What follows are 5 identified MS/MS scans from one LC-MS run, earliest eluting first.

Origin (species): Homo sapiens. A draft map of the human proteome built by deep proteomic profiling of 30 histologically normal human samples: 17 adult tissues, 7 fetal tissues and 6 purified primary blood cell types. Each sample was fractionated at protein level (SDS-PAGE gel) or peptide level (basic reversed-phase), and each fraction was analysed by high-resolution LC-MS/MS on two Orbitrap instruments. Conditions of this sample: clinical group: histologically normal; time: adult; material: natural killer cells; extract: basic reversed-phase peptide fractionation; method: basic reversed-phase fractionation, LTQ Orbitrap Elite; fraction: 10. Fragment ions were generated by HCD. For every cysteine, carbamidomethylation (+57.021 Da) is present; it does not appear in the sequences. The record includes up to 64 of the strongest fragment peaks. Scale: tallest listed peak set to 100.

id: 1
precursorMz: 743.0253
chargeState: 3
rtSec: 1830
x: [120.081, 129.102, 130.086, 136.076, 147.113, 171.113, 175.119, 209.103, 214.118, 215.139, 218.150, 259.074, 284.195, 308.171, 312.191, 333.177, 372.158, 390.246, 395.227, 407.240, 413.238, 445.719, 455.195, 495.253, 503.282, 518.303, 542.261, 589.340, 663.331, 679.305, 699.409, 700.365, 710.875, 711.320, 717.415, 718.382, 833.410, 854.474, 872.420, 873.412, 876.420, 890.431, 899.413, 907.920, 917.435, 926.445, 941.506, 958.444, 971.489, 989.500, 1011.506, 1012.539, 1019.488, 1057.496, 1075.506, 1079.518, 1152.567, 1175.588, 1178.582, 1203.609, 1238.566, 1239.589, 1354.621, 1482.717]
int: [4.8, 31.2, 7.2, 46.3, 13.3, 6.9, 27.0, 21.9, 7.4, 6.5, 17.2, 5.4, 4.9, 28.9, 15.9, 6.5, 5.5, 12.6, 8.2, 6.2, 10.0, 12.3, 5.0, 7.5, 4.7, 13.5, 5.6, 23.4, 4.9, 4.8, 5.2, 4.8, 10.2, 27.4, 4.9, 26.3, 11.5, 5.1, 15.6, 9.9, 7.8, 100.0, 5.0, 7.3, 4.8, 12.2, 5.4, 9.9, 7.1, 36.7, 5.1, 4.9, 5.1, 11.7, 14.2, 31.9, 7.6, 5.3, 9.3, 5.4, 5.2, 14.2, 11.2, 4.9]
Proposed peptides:
#1 [Acetyl]-VMVGMGQKDSYVGDEAQSKR [probable]
PTMs: acetylation on the N-terminus
Calculated mass: 2226.0409 Da
Identified fragments:
mz,ion
136.08,immonium Y
175.12,y1+
390.25,y3+
445.72,y8++
495.25,y9++
518.30,y4+
589.34,y5+
718.38,y6+
833.41,y7+
872.42,y8-H2O+
873.41,y8-NH3+
890.43,y8+
971.49,y9-H2O+
989.50,y9+
1152.57,y10+
1239.59,y11+
1354.62,y12+
1482.72,y13+

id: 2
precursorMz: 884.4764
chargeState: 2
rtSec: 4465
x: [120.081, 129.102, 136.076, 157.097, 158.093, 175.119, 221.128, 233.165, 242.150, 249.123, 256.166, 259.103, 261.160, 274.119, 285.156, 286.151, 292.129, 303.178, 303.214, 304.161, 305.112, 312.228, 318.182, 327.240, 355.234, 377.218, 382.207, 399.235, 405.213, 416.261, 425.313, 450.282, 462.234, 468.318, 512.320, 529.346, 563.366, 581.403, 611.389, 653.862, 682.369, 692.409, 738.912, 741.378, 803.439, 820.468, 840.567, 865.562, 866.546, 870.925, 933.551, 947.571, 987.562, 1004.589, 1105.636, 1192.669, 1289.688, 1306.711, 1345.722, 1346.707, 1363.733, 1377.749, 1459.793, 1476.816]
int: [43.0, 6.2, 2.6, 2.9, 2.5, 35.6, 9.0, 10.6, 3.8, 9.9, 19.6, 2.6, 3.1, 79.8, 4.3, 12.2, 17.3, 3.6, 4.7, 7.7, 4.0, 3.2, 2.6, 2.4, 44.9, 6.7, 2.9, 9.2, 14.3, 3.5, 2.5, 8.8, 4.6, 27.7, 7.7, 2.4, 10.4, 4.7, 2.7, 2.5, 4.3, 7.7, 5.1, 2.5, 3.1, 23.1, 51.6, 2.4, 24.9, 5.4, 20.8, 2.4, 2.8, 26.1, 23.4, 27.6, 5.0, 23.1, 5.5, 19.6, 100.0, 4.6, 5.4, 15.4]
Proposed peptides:
#1 [Carbamyl]-TFIGNSTAIQELFKR [secure]
PTMs: carbamylation on the N-terminus
Calculated mass: 1766.9315 Da
Identified fragments:
mz,ion
120.08,immonium F
158.09,y1-NH3+
175.12,y1+
233.17,internal FI-CO
242.15,internal IQ
259.10,internal GNS
261.16,internal FI
274.12,b2-H2O+
285.16,internal IGN
292.13,b2+
303.21,y2+
318.18,internal FIG
377.22,a3+
405.21,b3+
450.28,y3+
462.23,b4+
563.37,y4+
653.86,y11++
682.37,y12++
692.41,y5+
738.91,y13++
803.44,y6-NH3+
820.47,y6+
933.55,y7+
987.56,y8-NH3+
1004.59,y8+
1105.64,y9+
1192.67,y10+
1289.69,y11-NH3+
1306.71,y11+
1345.72,y12-H2O+
1346.71,y12-NH3+
1363.73,y12+
1459.79,y13-NH3+
1476.82,y13+

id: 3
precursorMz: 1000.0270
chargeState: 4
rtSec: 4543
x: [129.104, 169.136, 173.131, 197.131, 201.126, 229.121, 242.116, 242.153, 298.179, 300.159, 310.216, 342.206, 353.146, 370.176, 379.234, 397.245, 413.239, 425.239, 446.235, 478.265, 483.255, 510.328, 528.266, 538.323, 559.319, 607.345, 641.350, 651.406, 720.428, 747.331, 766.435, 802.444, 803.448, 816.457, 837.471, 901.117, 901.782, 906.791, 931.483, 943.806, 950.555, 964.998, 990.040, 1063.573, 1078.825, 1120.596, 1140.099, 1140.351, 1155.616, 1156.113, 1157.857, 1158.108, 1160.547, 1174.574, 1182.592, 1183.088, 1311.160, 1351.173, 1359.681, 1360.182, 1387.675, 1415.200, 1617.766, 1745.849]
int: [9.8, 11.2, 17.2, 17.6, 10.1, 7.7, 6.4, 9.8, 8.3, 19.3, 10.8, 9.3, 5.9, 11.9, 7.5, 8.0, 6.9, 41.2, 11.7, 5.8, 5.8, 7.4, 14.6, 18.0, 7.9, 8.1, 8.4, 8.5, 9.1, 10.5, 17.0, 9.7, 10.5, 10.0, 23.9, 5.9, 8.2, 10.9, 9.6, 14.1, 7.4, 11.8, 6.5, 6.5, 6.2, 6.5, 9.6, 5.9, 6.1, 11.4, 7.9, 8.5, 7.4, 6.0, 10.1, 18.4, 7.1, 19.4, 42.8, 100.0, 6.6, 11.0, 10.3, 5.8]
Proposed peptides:
#1 SLPVLDLIDAIQPGSINYDLLKTENLNDDEKLNNAK isolated at M+1 [probable]
PTMs: none
Calculated mass: 3995.0739 Da
Source protein: Plastin-2 (LCP1, P13796)
Taxon: Homo sapiens
Identified fragments:
mz,ion
173.13,a2+
201.13,b2+
298.18,b3+
379.23,b4-H2O+
397.25,b4+
413.24,internal LIDA
425.24,internal PVLD
446.24,y4+
510.33,b5+
538.32,internal PVLDL
559.32,y5+
607.35,b6-H2O+
651.41,internal PVLDLI
720.43,b7-H2O+
816.46,y7+
906.79,y24+++
931.48,y8+
1160.55,y10+
1182.59,y20++
1183.09,y20++ isotope
1311.16,y23++
1351.17,y24-NH3++
1359.68,y24++
1360.18,y24++ isotope
1387.68,y12+
1415.20,y25-NH3++
1617.77,y14+
1745.85,y15+

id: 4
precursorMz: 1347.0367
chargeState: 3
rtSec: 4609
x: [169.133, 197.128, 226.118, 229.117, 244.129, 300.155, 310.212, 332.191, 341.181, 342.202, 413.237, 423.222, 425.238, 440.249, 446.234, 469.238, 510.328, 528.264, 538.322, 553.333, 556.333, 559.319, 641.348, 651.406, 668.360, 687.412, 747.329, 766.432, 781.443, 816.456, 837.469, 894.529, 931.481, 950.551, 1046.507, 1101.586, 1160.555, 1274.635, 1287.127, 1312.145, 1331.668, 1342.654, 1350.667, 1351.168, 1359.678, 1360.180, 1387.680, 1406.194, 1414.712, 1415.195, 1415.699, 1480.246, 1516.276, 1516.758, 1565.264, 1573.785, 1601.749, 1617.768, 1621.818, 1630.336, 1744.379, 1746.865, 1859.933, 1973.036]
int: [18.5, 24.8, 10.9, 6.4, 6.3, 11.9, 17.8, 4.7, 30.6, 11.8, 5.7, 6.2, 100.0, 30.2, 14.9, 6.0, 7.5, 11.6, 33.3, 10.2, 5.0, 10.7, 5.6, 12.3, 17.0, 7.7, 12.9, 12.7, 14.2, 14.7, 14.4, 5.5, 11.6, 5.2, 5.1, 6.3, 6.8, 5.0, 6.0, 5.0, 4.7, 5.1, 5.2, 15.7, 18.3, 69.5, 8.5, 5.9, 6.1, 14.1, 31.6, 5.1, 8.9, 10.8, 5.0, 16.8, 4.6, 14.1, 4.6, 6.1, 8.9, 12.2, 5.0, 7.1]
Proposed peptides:
#1 [Carbamyl]-SLPVLDLIDAIQPGSINYDLLKTENLNDDEKLNNAK [secure]
PTMs: carbamylation on the N-terminus
Calculated mass: 4038.0797 Da
Source protein: Plastin-2 (LCP1, P13796)
Taxon: Homo sapiens
Identified fragments:
mz,ion
226.12,b2-H2O+
244.13,b2+
300.16,internal IDA
310.21,internal LPV
332.19,y3+
341.18,b3+
342.20,internal LDL
413.24,internal LIDA
425.24,internal PVLD
440.25,b4+
446.23,y4+
469.24,internal PGSIN
538.32,internal PVLDL
553.33,b5+
559.32,y5+
651.41,internal PVLDLI
668.36,b6+
687.41,y6+
781.44,b7+
816.46,y7+
894.53,b8+
931.48,y8+
1046.51,y9+
1160.56,y10+
1350.67,y24-H2O++
1351.17,y24-NH3++
1359.68,y24++
1387.68,y12+
1414.71,y25-H2O++
1415.20,y25-NH3++
1415.70,y25-NH3++ isotope
1480.25,y26++
1617.77,y14+

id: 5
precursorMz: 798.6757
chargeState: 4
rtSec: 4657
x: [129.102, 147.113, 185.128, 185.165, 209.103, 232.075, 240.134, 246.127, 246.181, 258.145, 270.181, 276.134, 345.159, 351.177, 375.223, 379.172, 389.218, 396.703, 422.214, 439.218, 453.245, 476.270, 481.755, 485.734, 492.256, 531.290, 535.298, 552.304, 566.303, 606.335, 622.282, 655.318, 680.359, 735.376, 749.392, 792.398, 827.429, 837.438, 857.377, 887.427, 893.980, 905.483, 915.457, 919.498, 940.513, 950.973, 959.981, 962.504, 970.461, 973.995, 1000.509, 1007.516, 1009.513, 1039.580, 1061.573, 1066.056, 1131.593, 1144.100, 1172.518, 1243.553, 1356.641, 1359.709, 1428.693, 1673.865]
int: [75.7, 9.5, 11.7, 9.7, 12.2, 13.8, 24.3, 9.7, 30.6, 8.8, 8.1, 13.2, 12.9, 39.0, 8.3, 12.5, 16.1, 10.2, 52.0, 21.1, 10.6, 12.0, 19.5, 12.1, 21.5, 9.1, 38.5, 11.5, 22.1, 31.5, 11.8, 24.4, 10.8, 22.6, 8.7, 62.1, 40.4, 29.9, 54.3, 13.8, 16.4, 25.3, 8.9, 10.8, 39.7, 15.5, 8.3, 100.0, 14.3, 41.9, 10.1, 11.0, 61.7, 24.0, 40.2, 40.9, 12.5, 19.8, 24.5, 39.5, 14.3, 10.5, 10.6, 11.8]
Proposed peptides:
#1 [Carbamyl]-VAHALAEGLGVIACIGEKLDEREAGITEKV [secure]
PTMs: carbamylation on the N-terminus
Calculated mass: 3190.6656 Da
Source protein: Triosephosphate isomerase (TPI1, P60174)
Taxon: Homo sapiens
Identified fragments:
mz,ion
185.13,internal AL
209.10,internal AH
232.08,internal AC
240.13,internal EK-H2O
246.18,y2+
258.15,internal EK
270.18,internal LGV
345.16,internal IAC
351.18,b3+
375.22,y3+
396.70,b8++
422.21,b4+
453.25,b9++
476.27,y4+
481.76,b10++
531.29,b11++
535.30,b5+
566.30,y10++
606.34,b6+
680.36,y12++
735.38,b7+
792.40,b8+
837.44,y15++
893.98,y16++
905.48,b9+
962.50,b10+
974.00,y17++
1000.51,y18-H2O++
1009.51,y18++
1061.57,b11+
1066.06,y19++
1131.59,y10+
1144.10,y21++
1359.71,y12+
1673.87,y15+